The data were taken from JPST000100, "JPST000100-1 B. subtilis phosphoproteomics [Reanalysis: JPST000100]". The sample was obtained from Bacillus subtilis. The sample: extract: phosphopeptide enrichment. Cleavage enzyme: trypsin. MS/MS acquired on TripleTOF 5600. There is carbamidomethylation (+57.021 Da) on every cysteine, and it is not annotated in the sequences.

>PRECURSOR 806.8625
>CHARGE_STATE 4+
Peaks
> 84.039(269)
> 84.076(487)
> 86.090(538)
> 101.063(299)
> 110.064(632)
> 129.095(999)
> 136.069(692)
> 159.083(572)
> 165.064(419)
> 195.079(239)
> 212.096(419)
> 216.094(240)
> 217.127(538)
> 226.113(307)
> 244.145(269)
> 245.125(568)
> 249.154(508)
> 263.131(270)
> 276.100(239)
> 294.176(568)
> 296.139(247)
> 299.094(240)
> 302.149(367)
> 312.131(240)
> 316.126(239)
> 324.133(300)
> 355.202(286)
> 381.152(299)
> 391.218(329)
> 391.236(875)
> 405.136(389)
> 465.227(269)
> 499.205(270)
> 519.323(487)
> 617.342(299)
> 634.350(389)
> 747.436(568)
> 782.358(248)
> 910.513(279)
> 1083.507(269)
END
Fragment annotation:
- b2, 276.10
- y2, 294.18
- IMG internal, 302.15
- y3, 391.24
- b3, 405.14
- y4, 519.32
- y5-NH3, 617.34
- y5, 634.35
- y6, 747.44
- p-H3PO4++++, 782.36
- y7, 910.51
Putative peptide: M(ox)QEAS(ph)N(deam)GKDTMTGHWEIMGLYIDKPFK
Confidence: 0.35
Other possibilities: M(ox)QEASNGKDT(ph)MTGHWEIMGLYIDKPFK at M+1 [0.20]; M(ox)QEAS(ph)NGKDTMTGHWEIMGLYIDKPFK at M+1 [0.15]; M(ox)QEASNGKDTMT(ph)GHWEIMGLYIDKPFK at M+1 [0.15]
Organism: Bacillus subtilis
Measured neutral mass: 3223.421 Da